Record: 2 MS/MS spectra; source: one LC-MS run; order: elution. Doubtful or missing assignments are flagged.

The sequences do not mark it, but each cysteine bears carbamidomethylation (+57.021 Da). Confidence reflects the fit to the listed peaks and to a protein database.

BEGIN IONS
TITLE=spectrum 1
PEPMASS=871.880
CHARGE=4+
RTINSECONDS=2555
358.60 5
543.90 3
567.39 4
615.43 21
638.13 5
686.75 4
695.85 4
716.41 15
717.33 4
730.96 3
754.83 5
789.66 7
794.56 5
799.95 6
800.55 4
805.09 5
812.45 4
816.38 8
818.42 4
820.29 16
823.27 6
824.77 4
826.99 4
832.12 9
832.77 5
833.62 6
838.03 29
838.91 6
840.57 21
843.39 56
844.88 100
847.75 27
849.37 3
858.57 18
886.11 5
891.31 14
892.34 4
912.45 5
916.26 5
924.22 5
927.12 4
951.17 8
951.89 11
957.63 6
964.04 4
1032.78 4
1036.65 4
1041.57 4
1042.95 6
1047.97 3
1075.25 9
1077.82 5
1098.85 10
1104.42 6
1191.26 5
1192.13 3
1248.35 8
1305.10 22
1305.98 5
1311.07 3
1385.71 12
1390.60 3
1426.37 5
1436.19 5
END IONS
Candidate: RQGLAETSS(ph)PVAISLRS(ph)DGS(ph)ENLCTPQQSR [45%] or RQGLAETSS(ph)PVAIS(ph)LRSDGS(ph)ENLCTPQQSR [10%] or RQGLAETS(ph)SPVAISLRS(ph)DGS(ph)ENLCTPQQSR [10%] or RQGLAETSS(ph)PVAIS(ph)LRS(ph)DGSENLCTPQQSR [10%] or anything else [25%]
These differ only in where the modification sits.
Explained peaks (best match): [(615.43, "y5"), (716.41, "y6"), (1047.97, "y17^2"), (843.39, "b8"), (1390.60, "b13"), (1305.10, "b23^2"), (1075.25, "b28^3"), (858.57, "y7-H2O"), (912.45, "b9-H3PO4"), (838.03, "b23-H3PO4^3"), (891.31, "b24-H3PO4^3"), (847.75, "precursor-H3PO4^4"), (717.33, "y6 M+1")]

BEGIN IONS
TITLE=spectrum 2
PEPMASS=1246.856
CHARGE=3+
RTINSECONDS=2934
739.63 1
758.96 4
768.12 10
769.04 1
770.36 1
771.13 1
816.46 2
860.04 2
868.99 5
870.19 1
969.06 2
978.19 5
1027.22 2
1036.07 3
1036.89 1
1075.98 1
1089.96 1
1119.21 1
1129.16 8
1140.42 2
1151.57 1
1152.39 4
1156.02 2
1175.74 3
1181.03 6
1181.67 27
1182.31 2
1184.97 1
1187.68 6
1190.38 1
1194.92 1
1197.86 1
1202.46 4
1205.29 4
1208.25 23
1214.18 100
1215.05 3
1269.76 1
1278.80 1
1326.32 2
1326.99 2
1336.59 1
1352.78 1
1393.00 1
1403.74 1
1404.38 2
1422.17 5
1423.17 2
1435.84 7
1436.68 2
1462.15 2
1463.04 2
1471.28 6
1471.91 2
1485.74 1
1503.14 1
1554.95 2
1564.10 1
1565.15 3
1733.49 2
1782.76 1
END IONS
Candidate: SVS(ph)KESVASMGADS(ph)GDDFASDGSSSREDLSSQLLR with an M+1 precursor [10%] or S(ph)VSKESVASMGADS(ph)GDDFASDGSSSREDLSSQLLR with an M+1 precursor [10%] or SVS(ph)KESVASMGADSGDDFASDGSSSREDLS(ph)SQLLR with an M+1 precursor [5%] or SVS(ph)KESVASMGADSGDDFASDGSSSREDLSS(ph)QLLR with an M+1 precursor [5%] or anything else [70%]
These differ only in where the modification sits.
Explained peaks (best match): [(816.46, "y7"), (768.12, "y14^2"), (868.99, "y16^2"), (978.19, "y18^2"), (1205.29, "y22^2"), (1326.99, "y25^2"), (1435.84, "y27^2"), (1471.28, "y28^2"), (1129.16, "y32^3"), (1422.17, "y28-H3PO4^2"), (1214.18, "precursor-H3PO4^3")]

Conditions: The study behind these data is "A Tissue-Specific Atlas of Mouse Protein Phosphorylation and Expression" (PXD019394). The biological source of the sample is Mus musculus. The sample: run type: fraction series; material: testis; extract: phosphopeptides, SCX-IMAC enrichment; fraction: 7. Peptides were produced with trypsin as the protease. MS2 spectra: CID, acquired on LTQ Orbitrap. Fragment tolerance: 0.5 m/z.